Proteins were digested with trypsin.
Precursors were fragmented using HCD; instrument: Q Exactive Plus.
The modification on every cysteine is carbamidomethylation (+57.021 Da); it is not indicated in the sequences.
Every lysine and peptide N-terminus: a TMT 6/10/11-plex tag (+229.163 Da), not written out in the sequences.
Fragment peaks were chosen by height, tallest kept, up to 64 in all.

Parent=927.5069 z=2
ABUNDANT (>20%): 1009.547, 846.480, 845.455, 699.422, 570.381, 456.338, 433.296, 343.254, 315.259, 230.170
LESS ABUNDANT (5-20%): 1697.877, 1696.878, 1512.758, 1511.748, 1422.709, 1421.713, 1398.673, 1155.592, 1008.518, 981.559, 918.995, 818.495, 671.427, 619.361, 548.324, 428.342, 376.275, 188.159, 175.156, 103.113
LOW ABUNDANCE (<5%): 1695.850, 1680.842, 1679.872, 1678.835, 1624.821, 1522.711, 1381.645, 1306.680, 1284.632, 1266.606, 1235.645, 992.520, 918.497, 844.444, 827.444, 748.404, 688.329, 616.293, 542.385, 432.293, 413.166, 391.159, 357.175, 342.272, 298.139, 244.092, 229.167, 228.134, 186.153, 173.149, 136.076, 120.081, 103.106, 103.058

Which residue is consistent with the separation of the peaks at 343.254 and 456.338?
The difference is 113.084, which corresponds to leucine or isoleucine (L/I), residue mass 113.084.

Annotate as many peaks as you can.
120.081 immonium F, 136.076 immonium Y, 228.134 internal IN, 230.170 cleaved tag, 244.092 internal NE, 298.139 internal PEA, 315.259 a1, 343.254 b1, 357.175 internal INE, 376.275 y1, 391.159 internal NEF, 413.166 internal PEAD, 428.342 a2, 433.296 y2, 456.338 b2, 542.385 a3, 548.324 y3, 570.381 b3, 619.361 y4, 671.427 a4, 699.422 b4, 748.404 y5, 827.444 y6-18, 845.455 y6, 918.497 p-18(2+), 918.995 p-17(2+), 981.559 a6, 992.520 b6-17, 1008.518 y7, 1009.547 b6, 1155.592 y8, 1235.645 b8, 1284.632 y9, 1306.680 b9, 1381.645 y10-17, 1398.673 y10, 1421.713 b10, 1422.709 b10 isotope, 1511.748 y11, 1512.758 y11 isotope

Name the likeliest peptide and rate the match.
- IINEFYPEADGK (confidence 0.99)

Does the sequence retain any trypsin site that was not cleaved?
No missed cleavages.